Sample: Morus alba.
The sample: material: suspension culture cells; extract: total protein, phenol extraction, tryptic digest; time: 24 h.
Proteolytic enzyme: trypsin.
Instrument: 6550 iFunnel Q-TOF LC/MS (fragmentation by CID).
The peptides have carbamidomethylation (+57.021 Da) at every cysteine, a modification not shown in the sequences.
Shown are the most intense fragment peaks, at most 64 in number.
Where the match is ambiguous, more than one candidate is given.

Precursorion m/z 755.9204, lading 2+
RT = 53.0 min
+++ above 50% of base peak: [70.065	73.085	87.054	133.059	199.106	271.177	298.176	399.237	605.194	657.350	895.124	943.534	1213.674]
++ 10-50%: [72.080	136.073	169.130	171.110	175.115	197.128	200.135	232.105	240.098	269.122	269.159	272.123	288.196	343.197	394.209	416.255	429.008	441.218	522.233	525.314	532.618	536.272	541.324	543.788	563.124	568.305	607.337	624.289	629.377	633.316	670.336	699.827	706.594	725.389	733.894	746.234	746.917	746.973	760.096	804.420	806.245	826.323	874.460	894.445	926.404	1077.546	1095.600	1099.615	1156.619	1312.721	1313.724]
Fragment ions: 70.065 imm(P) | 72.080 imm(V) | 87.054 imm(N) | 171.110 a2 | 199.106 b2 | 271.177 y2-NH3 | 298.176 b3 | 394.209 b5-H2O | 399.237 y3-NH3 | 416.255 y3 | 568.305 b7 | 607.337 y12(2+) | 629.377 y5 | 746.917 precursor-H2O(2+) | 943.534 y8 | 1095.600 b12 | 1099.615 y10 | 1213.674 y12 | 1312.721 y13 | 1313.724 y13 13C
Rank 1: TPVGGGVNSLNVQLR (confidence 90%)
Modified residues: none
Chemical formula: C64H111N21O21
Mass error: -0.1 ppm
Bond coverage: 6 of 14
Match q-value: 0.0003
Protein match: Isocitrate dehydrogenase [NAD] regulatory subunit 1 (L484_006591, W9S8T8)
Position in protein: 101-115